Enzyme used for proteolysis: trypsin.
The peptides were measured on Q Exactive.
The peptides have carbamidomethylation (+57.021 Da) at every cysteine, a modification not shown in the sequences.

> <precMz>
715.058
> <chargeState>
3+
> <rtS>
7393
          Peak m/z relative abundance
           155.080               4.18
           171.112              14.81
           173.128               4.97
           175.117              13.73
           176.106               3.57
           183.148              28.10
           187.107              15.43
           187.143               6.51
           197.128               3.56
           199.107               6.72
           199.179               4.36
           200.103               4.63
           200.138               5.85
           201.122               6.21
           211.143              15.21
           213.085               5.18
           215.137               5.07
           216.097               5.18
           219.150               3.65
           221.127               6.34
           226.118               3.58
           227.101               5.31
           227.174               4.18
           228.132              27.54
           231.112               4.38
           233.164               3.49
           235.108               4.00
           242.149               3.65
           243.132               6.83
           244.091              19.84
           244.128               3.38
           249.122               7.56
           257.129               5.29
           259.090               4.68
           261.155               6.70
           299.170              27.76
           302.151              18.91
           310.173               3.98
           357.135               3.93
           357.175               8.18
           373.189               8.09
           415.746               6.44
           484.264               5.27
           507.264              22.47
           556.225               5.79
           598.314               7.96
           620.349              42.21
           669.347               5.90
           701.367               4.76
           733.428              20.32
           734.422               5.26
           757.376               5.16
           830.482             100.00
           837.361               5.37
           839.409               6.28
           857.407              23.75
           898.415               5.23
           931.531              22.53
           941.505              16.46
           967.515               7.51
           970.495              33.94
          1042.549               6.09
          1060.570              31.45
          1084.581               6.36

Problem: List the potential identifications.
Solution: GLMAKPDGSIIETPIIANFR (very high, 99%)

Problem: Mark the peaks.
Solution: {"b2": 171.112, "internal-SI-CO": 173.128, "y1": 175.117, "internal-PI-CO": 183.148, "internal-TP": 199.107, "internal-II-CO": 199.179, "internal-AK": 200.138, "internal-SI": 201.122, "internal-PI": 211.143, "internal-PD": 213.085, "internal-IE-CO": 215.137, "internal-II": 227.174, "internal-IE": 243.132, "internal-IAN": 299.170, "b3": 302.151, "internal-PDGS": 357.135, "b4": 373.189, "y7²⁺": 415.746, "y4": 507.264, "y5": 620.349, "y6": 733.428, "y7": 830.482, "b9-H2O": 839.409, "b9": 857.407, "y8": 931.531, "b10": 970.495, "y9": 1060.570}

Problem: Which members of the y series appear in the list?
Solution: y1, y4, y5, y6, y7, y8 and y9.